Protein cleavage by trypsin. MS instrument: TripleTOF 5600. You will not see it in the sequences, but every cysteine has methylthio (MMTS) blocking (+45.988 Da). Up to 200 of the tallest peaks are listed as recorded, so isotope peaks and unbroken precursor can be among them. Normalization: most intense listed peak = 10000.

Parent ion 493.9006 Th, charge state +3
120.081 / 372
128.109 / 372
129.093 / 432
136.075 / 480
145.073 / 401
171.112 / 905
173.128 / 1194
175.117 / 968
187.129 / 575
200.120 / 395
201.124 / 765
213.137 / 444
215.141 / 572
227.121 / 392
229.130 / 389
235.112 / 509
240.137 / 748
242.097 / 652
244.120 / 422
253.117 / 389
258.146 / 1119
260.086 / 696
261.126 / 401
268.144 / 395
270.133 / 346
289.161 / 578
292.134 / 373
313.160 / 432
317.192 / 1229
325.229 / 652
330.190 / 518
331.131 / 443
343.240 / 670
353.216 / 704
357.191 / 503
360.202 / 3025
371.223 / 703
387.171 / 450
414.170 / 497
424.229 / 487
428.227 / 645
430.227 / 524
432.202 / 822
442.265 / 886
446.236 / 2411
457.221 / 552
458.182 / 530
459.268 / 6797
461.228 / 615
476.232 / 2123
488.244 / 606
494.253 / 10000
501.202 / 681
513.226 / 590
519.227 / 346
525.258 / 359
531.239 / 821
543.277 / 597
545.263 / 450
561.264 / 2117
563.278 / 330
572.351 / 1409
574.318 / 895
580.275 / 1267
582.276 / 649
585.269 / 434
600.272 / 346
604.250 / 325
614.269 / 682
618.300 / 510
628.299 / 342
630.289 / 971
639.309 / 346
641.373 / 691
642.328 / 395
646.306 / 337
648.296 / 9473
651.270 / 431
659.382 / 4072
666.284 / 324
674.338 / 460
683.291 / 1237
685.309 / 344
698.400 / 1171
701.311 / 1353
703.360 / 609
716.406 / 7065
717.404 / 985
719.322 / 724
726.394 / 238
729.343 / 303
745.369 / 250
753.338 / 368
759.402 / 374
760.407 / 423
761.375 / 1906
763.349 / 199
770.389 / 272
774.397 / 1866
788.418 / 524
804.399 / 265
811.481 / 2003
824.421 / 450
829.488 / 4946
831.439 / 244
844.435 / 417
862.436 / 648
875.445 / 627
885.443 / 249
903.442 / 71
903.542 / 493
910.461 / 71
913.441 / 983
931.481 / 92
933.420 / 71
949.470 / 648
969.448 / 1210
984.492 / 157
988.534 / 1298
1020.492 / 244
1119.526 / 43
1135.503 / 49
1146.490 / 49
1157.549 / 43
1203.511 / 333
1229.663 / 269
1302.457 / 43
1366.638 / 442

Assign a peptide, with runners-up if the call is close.
VTSGDASTISDEAAR
P(correct): 99%

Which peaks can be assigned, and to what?
* 173.128 = a2
* 175.117 = y1
* 201.124 = b2
* 229.130 = y2-NH3
* 260.086 = int. SGD
* 317.192 = y3
* 428.227 = y4-H2O
* 446.236 = y4
* 513.226 = b6-H2O
* 531.239 = b6
* 561.264 = y5
* 600.272 = b7-H2O
* 630.289 = y6-H2O
* 648.296 = y6
* 701.311 = b8-H2O
* 719.322 = b8
* 761.375 = y7
* 862.436 = y8
* 949.470 = y9
* 1020.492 = y10
* 1135.503 = y11

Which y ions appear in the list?
y1, y3, y4, y5, y6, y7, y8, y9, y10 and y11.

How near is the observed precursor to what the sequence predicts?
Since the calculated m/z is 493.9022, the error works out to -3.3 ppm.